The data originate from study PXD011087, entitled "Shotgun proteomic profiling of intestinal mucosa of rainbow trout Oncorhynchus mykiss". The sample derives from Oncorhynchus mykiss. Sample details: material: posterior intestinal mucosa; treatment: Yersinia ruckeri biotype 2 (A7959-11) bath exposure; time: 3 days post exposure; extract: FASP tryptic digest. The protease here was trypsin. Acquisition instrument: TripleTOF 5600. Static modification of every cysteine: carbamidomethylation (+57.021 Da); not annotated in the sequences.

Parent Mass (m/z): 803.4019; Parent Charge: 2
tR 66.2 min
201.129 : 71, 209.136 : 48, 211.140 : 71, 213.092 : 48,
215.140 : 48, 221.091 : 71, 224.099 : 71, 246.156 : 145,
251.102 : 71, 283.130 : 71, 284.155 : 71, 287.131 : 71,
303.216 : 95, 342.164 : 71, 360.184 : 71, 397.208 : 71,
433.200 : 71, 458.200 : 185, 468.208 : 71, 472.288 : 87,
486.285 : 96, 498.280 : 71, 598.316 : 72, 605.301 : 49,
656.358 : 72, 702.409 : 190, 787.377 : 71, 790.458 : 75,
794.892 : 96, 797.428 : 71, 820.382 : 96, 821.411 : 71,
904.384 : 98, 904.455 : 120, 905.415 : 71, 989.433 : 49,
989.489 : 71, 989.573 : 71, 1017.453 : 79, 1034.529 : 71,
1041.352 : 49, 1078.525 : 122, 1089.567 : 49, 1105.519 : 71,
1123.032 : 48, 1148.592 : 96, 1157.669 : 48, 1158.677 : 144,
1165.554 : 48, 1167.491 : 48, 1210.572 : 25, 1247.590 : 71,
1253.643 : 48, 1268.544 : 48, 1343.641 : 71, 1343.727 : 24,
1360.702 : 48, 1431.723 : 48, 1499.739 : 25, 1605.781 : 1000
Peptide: ARDDMISDLLTEAR
Conf.: 90%
PTMs: none; Bonds covered: 4 of 13; Neutral mass: 1604.789 Da; Order not shown by the fragments: A1-D4, M5-D8, L10-E12, A13-R14
Peak labels: y2 = 246.16 | y6 = 702.41 | y10 = 1148.59 | b4 = 458.20 | b8 = 904.38 | b9 = 1017.45 | b12-NH3 = 1343.64 | precursor-NH3++ = 794.89 | precursor = 1605.78